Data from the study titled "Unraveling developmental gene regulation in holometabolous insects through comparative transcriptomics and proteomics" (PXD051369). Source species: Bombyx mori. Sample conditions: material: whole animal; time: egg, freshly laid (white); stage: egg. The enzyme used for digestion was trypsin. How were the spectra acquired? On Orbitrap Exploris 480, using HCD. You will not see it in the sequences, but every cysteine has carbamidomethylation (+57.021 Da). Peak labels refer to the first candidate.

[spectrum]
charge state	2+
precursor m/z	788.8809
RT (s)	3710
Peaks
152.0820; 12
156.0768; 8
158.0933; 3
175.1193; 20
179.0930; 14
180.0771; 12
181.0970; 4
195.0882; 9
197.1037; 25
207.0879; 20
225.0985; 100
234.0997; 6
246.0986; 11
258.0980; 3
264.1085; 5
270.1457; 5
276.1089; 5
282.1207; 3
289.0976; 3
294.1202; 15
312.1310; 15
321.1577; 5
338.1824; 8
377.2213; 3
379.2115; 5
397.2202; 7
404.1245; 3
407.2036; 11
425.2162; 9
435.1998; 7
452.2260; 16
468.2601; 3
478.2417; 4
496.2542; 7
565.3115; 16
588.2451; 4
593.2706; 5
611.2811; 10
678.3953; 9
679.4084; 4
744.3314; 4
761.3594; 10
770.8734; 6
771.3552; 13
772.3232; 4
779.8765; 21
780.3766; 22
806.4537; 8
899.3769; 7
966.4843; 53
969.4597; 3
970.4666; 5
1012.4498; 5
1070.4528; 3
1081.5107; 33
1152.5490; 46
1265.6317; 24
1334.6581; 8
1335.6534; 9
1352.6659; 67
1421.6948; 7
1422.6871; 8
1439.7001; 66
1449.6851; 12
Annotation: y1-NH3 158.0933, y1 175.1193, a2 197.1037, b2-H2O 207.0879, b2 225.0985, int(CQ) 289.0976, b3-H2O 294.1202, b3 312.1310, y2-NH3 321.1577, y2 338.1824, a4 397.2202, int(DCQ) 404.1245, b4-H2O 407.2036, b4 425.2162, y3-NH3 435.1998, y3 452.2260, a5 468.2601, b5-H2O 478.2417, b5 496.2542, y4 565.3115, b6-H2O 593.2706, b6 611.2811, y5 678.3953, parent-H2O²⁺ 779.8765, parent-NH3²⁺ 780.3766, y6 806.4537, b8 899.3769, y7 966.4843, b9 1012.4498, y8 1081.5107, y9 1152.5490, y10 1265.6317, y11-H2O 1334.6581, y11-H2O+i 1335.6534, y11 1352.6659, y12-H2O 1421.6948, y12-H2O+i 1422.6871, y12 1439.7001
Potential peptides:
1) HSSLADCQIINYR (high, 99%)
Modified residues: only the fixed ones
Protein match: Clathrin heavy chain (100233163, B7XFU6)
Species: Bombyx mori
Residues the ladder does not order: none